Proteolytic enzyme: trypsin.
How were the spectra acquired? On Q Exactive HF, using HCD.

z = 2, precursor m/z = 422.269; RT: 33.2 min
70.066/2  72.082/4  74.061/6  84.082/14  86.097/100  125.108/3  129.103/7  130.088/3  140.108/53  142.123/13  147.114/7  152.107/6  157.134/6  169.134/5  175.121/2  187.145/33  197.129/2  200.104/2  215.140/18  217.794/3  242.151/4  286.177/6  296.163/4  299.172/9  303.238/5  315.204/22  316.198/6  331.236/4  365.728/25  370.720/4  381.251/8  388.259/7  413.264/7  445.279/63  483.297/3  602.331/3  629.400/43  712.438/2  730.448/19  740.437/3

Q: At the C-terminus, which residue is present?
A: Lysine, K.

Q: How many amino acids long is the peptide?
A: The peptide is 7 residues long.

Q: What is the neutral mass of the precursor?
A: The m/z less the proton mass (1.00728), all multiplied by 2, is 842.523 Da.

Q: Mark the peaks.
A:
mz,ion
147.114,y(1) +K
331.236,y(2) +K[+56.0262]
388.259,y(3) +G
445.279,y(4) +G
629.400,y(5) +K[+56.0262]
315.204,y(5)^2
730.448,y(6) +T
365.728,y(6)^2
215.140,b(2) +LT
129.103,y(1)-H2O
130.088,y(1)-NH3
712.438,y(6)-H2O
197.129,b(2)-H2O
381.251,b(3)-H2O
187.145,a(2)
413.264,parent-H2O^2
242.151,int. K[+56.0262]G
286.177,int. TK[+56.0262]
299.172,int. K[+56.0262]GG
483.297,int. K[+56.0262]GGK[+56.0262]
74.061,T immonium
84.082,K-NH3 immonium
86.097,L/I immonium

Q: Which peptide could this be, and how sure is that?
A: LTK[+56.0262]GGK[+56.0262]K, fairly high, 90%

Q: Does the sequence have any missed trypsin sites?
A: No missed cleavages.

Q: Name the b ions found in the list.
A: b2.

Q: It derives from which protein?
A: Small ribosomal subunit protein eS1 (RPS3A, P61247), residues 9 to 15.

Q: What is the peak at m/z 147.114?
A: m/z 147.114 is due to y(1), that is, the last residue (K), charge 1+.